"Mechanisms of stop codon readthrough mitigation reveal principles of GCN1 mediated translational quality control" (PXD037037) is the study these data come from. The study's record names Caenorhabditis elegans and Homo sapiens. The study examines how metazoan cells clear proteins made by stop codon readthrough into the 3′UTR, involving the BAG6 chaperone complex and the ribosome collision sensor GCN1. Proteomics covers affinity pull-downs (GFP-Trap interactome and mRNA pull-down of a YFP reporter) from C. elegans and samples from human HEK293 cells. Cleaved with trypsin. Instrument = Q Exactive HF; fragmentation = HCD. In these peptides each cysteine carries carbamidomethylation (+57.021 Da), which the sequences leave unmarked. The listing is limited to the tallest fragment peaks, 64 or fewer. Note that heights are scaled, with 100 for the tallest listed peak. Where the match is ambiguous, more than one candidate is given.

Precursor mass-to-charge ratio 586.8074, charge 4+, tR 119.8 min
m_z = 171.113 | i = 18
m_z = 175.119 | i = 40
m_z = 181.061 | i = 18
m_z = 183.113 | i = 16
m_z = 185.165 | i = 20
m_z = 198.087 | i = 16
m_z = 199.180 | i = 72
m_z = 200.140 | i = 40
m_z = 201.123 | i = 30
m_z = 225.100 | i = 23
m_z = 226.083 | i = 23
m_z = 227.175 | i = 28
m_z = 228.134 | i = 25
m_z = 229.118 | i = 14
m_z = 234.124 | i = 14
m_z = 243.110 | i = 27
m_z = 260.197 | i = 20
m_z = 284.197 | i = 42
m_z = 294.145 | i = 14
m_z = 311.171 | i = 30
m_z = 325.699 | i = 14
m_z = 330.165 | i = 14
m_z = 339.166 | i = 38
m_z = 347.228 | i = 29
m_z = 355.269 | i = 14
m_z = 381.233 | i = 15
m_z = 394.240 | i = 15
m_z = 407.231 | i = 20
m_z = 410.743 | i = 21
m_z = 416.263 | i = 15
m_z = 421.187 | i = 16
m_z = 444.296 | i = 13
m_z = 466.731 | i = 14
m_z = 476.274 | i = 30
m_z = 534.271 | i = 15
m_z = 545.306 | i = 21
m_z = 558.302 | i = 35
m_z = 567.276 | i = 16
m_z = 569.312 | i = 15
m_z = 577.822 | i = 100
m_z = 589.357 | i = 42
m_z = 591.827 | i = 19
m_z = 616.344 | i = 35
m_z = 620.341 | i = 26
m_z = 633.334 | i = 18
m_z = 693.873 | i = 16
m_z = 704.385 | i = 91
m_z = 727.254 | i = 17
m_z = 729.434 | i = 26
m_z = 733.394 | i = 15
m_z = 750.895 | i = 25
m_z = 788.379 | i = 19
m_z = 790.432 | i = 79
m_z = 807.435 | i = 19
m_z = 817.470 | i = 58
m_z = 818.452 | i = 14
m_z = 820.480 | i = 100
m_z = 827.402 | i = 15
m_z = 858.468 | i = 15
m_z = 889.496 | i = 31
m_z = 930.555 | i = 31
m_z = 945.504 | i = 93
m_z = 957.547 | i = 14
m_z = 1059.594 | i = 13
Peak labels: y(1) = 175.119; a(2) = 200.140; b(2) = 228.134; b(3)-H2O = 339.166; y(8)++ = 410.743; y(4) = 444.296; y(11)++ = 591.827; y(12)++ = 620.341; y(13)++ = 693.873; y(14)++ = 750.895; y(15)++ = 807.435; y(8) = 820.480; b(7)-NH3 = 827.402; y(9) = 957.547
Match: NLENM(ox)ILNFGPQHPAAHGVLR, 99%
Modified residues: oxidation on M5; Formula: C103H162N32O29S; Precursor mass error: +4.2 ppm; Explained intensity: 22%; Precursor neutral mass: 2343.200 Da